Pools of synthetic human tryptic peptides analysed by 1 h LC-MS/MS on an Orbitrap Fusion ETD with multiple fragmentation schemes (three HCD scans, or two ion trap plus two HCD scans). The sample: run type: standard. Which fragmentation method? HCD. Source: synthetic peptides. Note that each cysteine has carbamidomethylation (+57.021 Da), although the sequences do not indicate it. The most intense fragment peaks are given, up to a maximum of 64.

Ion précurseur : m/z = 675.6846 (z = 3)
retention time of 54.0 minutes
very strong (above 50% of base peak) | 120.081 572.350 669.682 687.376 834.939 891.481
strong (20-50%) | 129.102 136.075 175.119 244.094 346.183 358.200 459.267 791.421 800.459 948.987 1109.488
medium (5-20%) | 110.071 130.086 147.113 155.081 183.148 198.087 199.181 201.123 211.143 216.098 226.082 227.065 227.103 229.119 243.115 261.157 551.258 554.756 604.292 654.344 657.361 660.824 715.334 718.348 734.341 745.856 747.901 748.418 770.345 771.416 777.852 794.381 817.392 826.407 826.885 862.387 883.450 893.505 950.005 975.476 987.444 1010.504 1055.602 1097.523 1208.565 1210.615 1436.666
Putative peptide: QDISSFRYEVLDLLGNR
Est. probability: 99%
Close rivals: -
Modifications: none
Formula: C89H141N25O29
Mass error: -0.4 ppm
Bond coverage: 11 of 16
Annotation:
120.081  imm(F)
136.075  imm(Y)
175.119  y1
201.123  internal IS
216.098  a2
226.082  b2-18
227.065  b2-17
229.119  internal DI
244.094  b2
346.183  y3
459.267  y4
554.756  b9-18^2+
572.350  y5
604.292  b10-18^2+
660.824  b11-18^2+
669.682  precursor-18^3+
687.376  y6
718.348  b12-18^2+
747.901  y12^2+
791.421  y13^2+
800.459  y7
817.392  b7-17
834.939  y14^2+
891.481  y15^2+
948.987  y16^2+
1109.488  b9-17
1208.565  b10-17
1436.666  b12-17